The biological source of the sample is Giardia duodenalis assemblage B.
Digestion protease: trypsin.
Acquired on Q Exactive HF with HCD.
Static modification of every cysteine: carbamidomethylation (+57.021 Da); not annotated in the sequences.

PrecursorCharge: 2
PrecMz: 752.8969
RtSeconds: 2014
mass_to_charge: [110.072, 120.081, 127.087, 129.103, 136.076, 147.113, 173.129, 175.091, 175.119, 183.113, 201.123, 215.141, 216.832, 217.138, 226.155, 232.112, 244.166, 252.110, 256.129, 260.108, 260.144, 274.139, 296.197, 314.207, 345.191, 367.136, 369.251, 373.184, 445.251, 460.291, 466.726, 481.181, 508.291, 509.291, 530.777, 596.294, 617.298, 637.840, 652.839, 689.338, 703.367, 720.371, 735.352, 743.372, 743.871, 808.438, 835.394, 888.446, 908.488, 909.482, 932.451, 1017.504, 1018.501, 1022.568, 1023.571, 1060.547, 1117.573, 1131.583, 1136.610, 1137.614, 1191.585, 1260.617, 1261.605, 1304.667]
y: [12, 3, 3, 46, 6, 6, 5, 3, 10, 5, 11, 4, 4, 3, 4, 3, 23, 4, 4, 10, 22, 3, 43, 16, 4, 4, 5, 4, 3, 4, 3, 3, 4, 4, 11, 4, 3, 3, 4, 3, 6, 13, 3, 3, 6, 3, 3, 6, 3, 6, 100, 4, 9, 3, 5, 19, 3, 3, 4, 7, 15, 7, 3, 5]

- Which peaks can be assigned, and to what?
  y1 = 175.119, y4 = 460.291, y6 = 720.371, y7 = 835.394, y8 = 932.451, y8^2 = 466.726, y9 = 1060.547, y9^2 = 530.777, y10 = 1191.585, y10^2 = 596.294, y11 = 1304.667, y11^2 = 652.839, y12^2 = 703.367, b2 = 201.123, b3 = 314.207, b4 = 445.251, b2-18 = 183.113, b3-18 = 296.197, a2 = 173.129, KP internal = 226.155, MK internal = 260.144

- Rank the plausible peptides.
  VTIMKPDMELATR
Estimated probability: 99%
Apparently also in the isolation window: DNHNLTALDYAVR, 2+, precursor 751.37. Ions: b3 = 367.136, b4 = 481.181, y4 = 508.291, y8 = 908.488